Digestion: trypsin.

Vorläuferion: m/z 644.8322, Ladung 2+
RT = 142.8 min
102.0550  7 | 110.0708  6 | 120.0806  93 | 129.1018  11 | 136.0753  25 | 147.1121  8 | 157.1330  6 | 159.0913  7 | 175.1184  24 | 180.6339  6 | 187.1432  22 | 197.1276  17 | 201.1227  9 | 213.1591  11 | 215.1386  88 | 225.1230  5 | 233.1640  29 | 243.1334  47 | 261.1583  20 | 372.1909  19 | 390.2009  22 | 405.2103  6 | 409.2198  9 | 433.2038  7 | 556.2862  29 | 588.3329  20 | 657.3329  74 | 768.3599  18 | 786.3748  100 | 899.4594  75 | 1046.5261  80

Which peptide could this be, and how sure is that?
ELFLETFSFR (99%)

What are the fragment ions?
y1 175.1184, y3 409.2198, y4 556.2862, y5 657.3329, y6 786.3748, y7 899.4594, y8 1046.5261, b2 243.1334, b3 390.2009, y6-H2O 768.3599, b2-H2O 225.1230, b3-H2O 372.1909, a1 102.0550, a2 215.1386, internal LF-CO 233.1640, internal LF 261.1583, immonium F 120.0806

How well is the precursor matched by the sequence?
The m/z should be 644.8322 in theory, so the error is -0.1 ppm.

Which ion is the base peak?
mz=786.3748; ion=y6; description=the last 6 residues (ETFSFR), charge 1+